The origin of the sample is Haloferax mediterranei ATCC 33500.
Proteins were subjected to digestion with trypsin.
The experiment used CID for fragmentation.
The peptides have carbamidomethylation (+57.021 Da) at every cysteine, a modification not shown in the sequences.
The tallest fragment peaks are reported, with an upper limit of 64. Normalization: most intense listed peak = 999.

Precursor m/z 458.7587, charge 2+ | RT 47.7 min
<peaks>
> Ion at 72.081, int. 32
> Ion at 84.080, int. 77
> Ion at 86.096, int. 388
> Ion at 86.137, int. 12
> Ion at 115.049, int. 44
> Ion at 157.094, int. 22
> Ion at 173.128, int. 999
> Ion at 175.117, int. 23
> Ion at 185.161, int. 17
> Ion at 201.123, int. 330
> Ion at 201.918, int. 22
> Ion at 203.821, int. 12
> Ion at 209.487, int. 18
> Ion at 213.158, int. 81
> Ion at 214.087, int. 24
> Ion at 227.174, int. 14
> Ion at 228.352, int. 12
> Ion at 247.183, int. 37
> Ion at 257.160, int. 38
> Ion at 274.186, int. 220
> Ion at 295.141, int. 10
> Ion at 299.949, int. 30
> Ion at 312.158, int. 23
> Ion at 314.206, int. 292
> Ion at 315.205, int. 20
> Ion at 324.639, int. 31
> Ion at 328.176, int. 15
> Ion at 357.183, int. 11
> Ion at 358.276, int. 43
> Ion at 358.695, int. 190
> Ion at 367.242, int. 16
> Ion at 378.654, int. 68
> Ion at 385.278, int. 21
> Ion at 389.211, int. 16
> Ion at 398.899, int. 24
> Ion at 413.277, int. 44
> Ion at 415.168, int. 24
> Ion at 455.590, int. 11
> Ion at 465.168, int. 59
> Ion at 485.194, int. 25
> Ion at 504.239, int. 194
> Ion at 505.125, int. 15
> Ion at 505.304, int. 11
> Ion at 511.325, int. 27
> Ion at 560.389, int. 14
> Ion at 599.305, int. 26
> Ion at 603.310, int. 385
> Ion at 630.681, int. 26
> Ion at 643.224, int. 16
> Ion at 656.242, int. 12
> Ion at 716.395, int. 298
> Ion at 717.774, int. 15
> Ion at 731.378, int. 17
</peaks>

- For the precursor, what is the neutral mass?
  A neutral mass of 915.503 Da follows from (m/z − 1.00728) × 2.

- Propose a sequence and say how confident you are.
  1. SLLVN(deam)DVR (confidence 0.99)

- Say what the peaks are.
  173.13 a2 | 86.10 immonium L/I | 603.31 y5 | 201.12 b2 | 716.40 y6 | 314.21 b3 | 274.19 y2 | 504.24 y4 | 358.70 y6++ | 213.16 internal LV | 413.28 b4 | 257.16 y2-NH3 | 72.08 immonium V | 175.12 y1 | 385.28 a4 | 389.21 y3 | 227.17 internal LL

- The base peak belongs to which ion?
  Peak at m/z 173.128, assigned a2: the first 2 residues (SL), charge 1+, minus CO.

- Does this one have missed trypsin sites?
  Missed cleavages: none.

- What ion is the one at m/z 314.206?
  The signal at m/z 314.206 corresponds to b3, namely the first 3 residues (SLL), charge 1+.